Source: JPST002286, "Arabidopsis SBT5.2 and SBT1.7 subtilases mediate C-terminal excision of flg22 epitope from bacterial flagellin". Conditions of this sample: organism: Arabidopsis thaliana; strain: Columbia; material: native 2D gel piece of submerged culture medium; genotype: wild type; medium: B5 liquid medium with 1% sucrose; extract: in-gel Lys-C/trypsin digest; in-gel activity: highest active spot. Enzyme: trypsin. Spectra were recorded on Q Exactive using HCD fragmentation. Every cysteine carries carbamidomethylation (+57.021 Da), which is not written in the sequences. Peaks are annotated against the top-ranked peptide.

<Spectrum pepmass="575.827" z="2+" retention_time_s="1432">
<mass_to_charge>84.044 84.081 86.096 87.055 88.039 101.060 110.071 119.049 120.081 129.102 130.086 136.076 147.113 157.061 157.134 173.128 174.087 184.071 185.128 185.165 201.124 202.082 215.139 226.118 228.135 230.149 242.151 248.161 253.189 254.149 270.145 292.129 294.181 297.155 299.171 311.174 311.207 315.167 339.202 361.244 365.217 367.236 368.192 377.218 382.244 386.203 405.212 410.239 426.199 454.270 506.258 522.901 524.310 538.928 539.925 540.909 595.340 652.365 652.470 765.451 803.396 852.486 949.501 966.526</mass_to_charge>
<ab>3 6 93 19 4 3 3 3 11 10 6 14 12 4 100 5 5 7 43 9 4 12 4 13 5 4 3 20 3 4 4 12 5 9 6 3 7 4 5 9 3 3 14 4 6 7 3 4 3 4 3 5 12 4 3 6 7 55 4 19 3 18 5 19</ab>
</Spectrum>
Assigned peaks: [(147.113, "y1 +K"), (248.161, "y2 +T"), (361.244, "y3 +L"), (524.310, "y4 +Y"), (595.340, "y5 +A"), (652.365, "y6 +G"), (765.451, "y7 +I"), (852.486, "y8 +S"), (966.526, "y9 +N"), (185.128, "b2 +AL"), (299.171, "b3 +N"), (386.203, "b4 +S"), (129.102, "y1-H2O"), (130.086, "y1-NH3"), (230.149, "y2-H2O"), (949.501, "y9-NH3"), (368.192, "b4-H2O"), (157.134, "a2"), (173.128, "int SI-CO"), (174.087, "int NS-CO"), (184.071, "int NS-H2O"), (201.124, "int SI"), (202.082, "int NS"), (215.139, "int LT"), (228.135, "int LN"), (242.151, "int IGA"), (292.129, "int GAY"), (297.155, "int LNS-H2O"), (315.167, "int LNS"), (405.212, "int IGAY"), (84.081, "imm(K-NH3)"), (86.096, "imm(L/I)"), (87.055, "imm(N)"), (136.076, "imm(Y)")]
Best hit: ALNSIGAYLTK
Confidence: almost certain
PTMs: none
Calculated monoisotopic mass: 1149.6394 Da
Matched intensity: 81%